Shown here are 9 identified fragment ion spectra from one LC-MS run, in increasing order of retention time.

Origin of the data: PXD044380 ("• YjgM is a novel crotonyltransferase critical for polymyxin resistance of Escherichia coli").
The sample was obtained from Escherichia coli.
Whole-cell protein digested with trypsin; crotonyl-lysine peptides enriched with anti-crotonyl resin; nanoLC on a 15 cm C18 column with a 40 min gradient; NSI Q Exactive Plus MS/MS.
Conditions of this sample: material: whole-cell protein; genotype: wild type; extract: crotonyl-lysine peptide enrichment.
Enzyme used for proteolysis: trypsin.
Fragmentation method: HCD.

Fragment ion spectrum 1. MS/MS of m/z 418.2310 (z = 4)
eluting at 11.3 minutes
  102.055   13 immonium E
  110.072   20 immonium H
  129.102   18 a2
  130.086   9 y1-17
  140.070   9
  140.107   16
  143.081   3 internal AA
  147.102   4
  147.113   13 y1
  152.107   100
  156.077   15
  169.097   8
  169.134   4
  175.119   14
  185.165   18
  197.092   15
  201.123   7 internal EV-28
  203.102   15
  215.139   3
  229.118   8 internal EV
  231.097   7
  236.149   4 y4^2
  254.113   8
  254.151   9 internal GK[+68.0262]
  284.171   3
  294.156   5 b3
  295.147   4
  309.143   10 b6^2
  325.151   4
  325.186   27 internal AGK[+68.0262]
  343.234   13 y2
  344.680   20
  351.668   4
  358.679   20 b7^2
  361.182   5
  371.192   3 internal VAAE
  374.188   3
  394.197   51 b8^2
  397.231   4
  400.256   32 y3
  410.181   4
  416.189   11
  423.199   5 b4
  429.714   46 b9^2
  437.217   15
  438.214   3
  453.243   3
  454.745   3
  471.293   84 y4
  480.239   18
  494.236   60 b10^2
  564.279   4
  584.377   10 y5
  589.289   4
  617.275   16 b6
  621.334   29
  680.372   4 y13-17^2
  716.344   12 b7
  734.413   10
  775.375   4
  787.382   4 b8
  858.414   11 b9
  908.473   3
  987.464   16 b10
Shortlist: {"GVHEGHVAAEVIAGK[+68.0262]K": 0.99}
Chemical formula: C74H120N22O22 | Intensity explained: 57% | Species: Escherichia coli

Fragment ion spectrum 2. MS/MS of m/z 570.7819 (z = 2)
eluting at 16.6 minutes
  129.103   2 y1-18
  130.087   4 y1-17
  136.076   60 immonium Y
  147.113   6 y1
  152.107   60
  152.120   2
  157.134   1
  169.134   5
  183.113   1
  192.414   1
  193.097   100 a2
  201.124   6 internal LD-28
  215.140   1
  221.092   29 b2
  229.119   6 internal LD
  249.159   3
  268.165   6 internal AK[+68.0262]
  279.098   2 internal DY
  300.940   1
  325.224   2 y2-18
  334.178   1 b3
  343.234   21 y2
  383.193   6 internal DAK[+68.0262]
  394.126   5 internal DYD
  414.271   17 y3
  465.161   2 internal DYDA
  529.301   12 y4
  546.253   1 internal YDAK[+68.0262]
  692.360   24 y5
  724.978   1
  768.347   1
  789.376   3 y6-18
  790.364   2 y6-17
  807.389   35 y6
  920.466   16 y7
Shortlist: {"GYLDYDAK[+68.0262]K": 0.99}
Chemical formula: C53H77N11O17 | Intensity explained: 83% | Species: Escherichia coli

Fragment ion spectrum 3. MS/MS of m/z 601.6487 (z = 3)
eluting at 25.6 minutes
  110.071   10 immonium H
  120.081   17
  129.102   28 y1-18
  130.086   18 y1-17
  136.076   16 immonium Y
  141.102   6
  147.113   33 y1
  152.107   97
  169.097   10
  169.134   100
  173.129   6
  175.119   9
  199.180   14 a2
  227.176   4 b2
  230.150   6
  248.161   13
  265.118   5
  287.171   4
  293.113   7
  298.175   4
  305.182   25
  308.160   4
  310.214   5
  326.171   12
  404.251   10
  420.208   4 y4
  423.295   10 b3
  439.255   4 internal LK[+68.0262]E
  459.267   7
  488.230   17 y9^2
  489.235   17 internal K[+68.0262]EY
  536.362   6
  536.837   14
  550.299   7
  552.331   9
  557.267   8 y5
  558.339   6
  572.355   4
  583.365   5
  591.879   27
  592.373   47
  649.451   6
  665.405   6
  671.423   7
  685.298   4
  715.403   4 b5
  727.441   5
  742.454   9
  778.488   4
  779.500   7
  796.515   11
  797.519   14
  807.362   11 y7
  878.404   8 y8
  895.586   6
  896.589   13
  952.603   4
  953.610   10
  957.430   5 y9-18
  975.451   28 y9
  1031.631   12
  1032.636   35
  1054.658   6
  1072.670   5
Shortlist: {"LLK[+68.0262]EYLPASYHEGSK": 0.99}
Chemical formula: C84H127N19O25 | Intensity explained: 27% | Species: Escherichia coli

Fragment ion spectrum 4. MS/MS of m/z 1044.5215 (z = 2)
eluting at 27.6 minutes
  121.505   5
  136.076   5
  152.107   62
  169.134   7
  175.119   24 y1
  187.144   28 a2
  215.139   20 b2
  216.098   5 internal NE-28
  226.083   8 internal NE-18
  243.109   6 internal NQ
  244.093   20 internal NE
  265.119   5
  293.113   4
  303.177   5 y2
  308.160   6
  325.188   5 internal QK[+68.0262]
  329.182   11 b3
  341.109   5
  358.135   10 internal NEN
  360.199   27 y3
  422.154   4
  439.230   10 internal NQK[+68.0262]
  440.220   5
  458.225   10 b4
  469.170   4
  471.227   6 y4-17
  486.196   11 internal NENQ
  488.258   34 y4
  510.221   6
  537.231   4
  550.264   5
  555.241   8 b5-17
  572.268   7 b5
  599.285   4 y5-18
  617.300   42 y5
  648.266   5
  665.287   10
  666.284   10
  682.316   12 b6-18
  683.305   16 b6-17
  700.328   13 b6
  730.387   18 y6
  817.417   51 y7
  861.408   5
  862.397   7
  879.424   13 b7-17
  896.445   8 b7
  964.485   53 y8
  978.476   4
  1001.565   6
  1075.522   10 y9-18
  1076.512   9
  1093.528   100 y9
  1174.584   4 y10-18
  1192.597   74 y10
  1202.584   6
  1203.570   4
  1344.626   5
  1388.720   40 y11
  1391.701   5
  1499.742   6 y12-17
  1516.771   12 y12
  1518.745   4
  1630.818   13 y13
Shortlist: {"TLNENQK[+68.0262]VEFSIEQGQR": 0.99}
Chemical formula: C89H142N26O32 | Intensity explained: 78% | Species: Escherichia coli

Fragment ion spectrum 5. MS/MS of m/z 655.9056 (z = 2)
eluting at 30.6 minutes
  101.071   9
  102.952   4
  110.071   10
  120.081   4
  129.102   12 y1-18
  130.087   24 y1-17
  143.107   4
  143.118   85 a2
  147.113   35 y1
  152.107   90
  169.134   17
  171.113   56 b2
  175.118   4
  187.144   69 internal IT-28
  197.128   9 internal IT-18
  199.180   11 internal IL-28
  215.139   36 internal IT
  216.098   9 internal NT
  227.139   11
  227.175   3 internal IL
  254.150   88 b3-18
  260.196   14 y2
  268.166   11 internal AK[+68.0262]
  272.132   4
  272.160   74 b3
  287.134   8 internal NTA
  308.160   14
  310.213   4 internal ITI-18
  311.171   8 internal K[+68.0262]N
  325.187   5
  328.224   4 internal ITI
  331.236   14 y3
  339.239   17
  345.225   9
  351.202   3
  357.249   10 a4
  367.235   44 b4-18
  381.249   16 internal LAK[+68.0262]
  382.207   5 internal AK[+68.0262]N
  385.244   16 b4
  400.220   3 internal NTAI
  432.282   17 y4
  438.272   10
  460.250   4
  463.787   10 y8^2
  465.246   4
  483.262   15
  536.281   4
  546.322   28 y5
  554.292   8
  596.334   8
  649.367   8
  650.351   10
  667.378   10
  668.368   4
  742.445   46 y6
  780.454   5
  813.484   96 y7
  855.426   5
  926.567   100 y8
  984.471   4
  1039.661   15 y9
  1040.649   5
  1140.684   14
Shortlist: {"GITILAK[+68.0262]NTAIK": 0.99}
Chemical formula: C60H107N15O17 | Intensity explained: 75% | Species: Escherichia coli

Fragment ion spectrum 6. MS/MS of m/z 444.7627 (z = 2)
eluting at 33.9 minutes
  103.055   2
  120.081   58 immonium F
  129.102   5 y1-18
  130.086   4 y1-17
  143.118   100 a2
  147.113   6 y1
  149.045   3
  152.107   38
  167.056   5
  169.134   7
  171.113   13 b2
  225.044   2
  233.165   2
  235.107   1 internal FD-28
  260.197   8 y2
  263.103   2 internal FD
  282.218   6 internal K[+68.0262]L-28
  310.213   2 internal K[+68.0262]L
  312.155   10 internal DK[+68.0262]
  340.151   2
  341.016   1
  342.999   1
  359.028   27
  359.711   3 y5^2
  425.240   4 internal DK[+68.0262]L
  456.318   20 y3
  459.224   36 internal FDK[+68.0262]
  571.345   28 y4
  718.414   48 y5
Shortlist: {"GLFDK[+68.0262]LK": 0.99}
Chemical formula: C43H69N9O11 | Intensity explained: 80% | Species: Escherichia coli

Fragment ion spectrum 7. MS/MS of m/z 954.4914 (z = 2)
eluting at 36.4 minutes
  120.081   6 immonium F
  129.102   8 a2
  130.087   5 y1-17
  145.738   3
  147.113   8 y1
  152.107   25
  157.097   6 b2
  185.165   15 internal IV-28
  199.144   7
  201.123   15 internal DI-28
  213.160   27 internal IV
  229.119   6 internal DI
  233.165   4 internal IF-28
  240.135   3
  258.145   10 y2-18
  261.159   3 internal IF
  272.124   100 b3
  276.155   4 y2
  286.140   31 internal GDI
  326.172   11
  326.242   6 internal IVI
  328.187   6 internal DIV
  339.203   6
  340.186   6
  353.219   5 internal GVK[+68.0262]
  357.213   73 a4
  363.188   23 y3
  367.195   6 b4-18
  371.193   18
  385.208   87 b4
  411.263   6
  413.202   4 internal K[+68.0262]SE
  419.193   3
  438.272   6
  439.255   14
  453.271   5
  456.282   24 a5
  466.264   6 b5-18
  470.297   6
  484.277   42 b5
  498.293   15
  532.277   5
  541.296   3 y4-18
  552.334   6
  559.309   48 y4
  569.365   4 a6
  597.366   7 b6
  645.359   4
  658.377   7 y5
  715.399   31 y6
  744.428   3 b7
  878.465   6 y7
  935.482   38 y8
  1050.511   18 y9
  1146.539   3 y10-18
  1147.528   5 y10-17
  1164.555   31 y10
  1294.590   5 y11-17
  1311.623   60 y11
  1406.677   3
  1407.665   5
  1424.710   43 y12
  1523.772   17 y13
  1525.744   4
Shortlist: {"VGDIVIFNDGYGVK[+68.0262]SEK": 0.99}
Chemical formula: C87H134N20O28 | Intensity explained: 84% | Species: Escherichia coli

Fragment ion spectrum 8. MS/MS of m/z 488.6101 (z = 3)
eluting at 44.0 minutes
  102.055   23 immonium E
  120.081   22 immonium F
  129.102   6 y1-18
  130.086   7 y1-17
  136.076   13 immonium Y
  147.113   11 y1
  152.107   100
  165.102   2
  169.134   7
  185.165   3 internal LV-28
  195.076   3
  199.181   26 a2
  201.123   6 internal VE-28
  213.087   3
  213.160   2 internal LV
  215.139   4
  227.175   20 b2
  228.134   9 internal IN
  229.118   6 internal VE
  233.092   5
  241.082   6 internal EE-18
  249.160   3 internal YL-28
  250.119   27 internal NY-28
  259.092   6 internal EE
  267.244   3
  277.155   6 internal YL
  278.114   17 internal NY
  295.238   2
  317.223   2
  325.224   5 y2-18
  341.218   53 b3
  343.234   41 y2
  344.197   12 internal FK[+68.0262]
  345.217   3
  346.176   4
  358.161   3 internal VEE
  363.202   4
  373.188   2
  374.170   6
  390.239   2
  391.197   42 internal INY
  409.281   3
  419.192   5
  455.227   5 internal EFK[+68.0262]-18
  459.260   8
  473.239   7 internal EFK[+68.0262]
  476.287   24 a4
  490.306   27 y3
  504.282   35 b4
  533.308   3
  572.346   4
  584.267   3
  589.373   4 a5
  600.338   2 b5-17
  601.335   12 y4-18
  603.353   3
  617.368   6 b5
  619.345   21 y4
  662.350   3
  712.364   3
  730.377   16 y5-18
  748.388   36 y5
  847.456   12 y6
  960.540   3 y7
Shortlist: {"LINYLVEEFK[+68.0262]K": 0.99}
Chemical formula: C71H110N14O19 | Intensity explained: 76% | Species: Escherichia coli

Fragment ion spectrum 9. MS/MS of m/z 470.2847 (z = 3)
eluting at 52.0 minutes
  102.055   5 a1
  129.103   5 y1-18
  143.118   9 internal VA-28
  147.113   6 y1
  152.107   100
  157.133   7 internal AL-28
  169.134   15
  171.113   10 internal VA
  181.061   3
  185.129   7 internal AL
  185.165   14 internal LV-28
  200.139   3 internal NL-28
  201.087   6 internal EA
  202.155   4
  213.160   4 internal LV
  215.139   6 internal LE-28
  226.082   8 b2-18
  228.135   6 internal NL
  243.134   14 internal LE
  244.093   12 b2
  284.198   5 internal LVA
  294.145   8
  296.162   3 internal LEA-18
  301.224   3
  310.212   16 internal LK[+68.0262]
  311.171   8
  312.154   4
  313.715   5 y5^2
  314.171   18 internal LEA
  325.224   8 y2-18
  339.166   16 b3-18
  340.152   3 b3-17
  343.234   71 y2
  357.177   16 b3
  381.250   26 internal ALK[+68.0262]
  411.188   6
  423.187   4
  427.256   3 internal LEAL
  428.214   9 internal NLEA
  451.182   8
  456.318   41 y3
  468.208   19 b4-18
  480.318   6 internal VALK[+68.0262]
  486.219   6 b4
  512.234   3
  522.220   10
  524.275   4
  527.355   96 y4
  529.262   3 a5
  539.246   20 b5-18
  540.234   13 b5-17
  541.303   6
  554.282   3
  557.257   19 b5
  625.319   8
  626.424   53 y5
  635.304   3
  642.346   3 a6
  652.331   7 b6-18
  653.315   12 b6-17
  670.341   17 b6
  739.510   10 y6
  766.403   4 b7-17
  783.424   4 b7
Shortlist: {"ENLEALLVALK[+68.0262]K": 0.95}
Chemical formula: C65H113N15O19 | Intensity explained: 77% | Species: Escherichia coli